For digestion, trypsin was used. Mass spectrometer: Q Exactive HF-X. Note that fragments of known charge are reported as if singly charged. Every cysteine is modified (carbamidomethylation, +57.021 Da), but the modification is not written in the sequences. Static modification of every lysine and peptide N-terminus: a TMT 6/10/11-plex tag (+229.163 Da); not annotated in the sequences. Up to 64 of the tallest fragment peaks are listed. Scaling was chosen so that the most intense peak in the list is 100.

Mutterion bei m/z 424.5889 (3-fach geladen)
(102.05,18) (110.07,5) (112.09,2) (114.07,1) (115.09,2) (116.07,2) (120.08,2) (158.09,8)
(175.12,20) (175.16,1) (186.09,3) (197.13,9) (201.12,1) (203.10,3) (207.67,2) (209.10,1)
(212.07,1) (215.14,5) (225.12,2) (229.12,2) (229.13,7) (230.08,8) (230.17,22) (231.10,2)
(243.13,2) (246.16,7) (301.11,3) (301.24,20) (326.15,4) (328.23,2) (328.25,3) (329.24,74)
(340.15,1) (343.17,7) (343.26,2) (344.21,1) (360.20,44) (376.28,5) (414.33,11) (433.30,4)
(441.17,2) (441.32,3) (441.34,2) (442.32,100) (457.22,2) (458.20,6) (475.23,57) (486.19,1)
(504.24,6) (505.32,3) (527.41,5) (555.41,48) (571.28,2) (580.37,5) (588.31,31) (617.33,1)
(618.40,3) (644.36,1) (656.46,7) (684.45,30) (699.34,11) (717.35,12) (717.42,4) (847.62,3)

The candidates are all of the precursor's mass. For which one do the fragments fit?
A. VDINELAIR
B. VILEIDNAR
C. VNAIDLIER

VILEIDNAR, labeled B.

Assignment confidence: 99%
What each peak is:
m/z 102.05: imm(E)
m/z 112.09: imm(R-NH3)
m/z 158.09: y1-NH3+
m/z 175.12: y1+
m/z 186.09: int. NA
m/z 201.12: int. ID-CO
m/z 215.14: int. LE-CO
m/z 225.12: int. LE-H2O
m/z 229.12: int. ID
m/z 229.13: y2-NH3+
m/z 230.08: int. DN
m/z 230.17: intact tag
m/z 243.13: int. LE
m/z 246.16: y2+
m/z 301.11: int. DNA
m/z 301.24: a1+
m/z 329.24: b1+
m/z 343.17: y3-NH3+
m/z 360.20: y3+
m/z 414.33: a2+
m/z 442.32: b2+
m/z 457.22: y4-H2O+
m/z 458.20: y4-NH3+
m/z 475.23: y4+
m/z 527.41: a3+
m/z 555.41: b3+
m/z 571.28: y5-NH3+
m/z 588.31: y5+
m/z 656.46: a4+
m/z 684.45: b4+
m/z 699.34: y6-H2O+
m/z 717.35: y6+